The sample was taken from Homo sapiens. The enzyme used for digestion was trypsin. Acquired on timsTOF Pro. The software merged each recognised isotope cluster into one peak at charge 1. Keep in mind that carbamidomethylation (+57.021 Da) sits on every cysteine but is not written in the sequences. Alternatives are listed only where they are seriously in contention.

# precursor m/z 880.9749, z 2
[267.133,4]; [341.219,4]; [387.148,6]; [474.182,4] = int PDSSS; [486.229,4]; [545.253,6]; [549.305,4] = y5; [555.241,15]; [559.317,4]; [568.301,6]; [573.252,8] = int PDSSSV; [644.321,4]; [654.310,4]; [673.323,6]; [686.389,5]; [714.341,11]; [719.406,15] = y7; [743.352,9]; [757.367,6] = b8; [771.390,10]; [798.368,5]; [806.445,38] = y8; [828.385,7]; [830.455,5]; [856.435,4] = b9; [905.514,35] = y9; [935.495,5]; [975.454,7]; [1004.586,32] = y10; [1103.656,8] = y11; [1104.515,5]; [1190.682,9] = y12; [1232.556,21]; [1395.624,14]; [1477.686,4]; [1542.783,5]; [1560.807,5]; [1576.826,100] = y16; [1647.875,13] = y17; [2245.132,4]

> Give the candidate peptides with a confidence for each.
1. LAPDSSSVVVSGLMVATK - high, 99%

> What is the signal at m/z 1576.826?
The ion observed at m/z 1576.826 is y16. It represents the last 16 residues (PDSSSVVVSGLMVATK), charge 1+.

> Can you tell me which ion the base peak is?
The peak at m/z 1576.826 is y16: the last 16 residues (PDSSSVVVSGLMVATK), charge 1+.